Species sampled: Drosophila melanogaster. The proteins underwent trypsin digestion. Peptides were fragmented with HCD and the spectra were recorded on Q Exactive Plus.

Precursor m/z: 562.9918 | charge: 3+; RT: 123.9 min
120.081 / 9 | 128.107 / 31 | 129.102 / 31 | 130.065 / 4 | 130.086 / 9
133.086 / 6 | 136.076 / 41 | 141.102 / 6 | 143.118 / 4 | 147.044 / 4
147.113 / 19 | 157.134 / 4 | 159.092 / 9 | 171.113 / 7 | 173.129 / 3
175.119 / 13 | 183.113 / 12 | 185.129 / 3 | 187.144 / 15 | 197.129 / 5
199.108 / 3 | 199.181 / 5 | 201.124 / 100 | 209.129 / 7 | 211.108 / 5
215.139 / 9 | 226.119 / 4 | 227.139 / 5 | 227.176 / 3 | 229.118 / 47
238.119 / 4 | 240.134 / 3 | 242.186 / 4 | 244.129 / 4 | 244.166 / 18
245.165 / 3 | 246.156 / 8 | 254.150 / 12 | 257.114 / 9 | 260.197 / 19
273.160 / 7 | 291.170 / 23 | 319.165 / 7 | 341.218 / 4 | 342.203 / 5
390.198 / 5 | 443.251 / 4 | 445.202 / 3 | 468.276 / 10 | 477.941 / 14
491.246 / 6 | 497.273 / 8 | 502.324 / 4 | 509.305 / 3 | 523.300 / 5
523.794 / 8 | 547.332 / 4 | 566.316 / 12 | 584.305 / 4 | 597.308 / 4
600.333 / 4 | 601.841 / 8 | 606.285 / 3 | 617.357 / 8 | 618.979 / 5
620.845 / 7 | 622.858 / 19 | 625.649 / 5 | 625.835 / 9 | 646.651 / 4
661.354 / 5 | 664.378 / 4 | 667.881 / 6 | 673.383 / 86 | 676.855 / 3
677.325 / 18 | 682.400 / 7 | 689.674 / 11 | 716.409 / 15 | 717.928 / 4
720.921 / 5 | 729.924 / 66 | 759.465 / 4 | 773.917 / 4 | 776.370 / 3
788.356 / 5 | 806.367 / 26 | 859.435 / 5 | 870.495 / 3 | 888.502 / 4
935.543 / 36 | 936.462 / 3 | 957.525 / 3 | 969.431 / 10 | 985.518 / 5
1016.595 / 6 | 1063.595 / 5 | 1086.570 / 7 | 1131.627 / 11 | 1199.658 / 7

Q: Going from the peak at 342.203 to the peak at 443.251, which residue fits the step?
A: Here the gap is 101.048, a match for threonine (T) with its residue mass of 101.048.

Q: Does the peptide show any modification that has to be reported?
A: None to report.

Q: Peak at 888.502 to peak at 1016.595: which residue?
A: The peaks are 128.093 apart, matching lysine (K) with residue mass 128.095.

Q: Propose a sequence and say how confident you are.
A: DLITIDKEKEIELK - 90%

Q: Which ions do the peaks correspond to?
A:
* 129.102 = y1-H2O
* 130.086 = y1-NH3
* 147.113 = y1
* 201.124 = a2
* 211.108 = b2-H2O
* 229.118 = b2
* 242.186 = y2-H2O
* 260.197 = y2
* 342.203 = b3
* 443.251 = b4
* 502.324 = y4
* 566.316 = y9++
* 622.858 = y10++
* 664.378 = y11-H2O++
* 673.383 = y11++
* 720.921 = y12-H2O++
* 729.924 = y12++
* 759.465 = y6
* 870.495 = y7-H2O
* 888.502 = y7
* 1016.595 = y8
* 1131.627 = y9

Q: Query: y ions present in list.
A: y1, y2, y4, y6, y7, y8, y9, y10, y11 and y12.

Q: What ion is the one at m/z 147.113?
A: m/z 147.113: y1, the last residue (K), charge 1+.

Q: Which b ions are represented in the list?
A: b2, b3 and b4.

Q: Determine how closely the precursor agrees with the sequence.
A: The theoretical value, m/z 562.9890, yields a relative error of +5.0 ppm.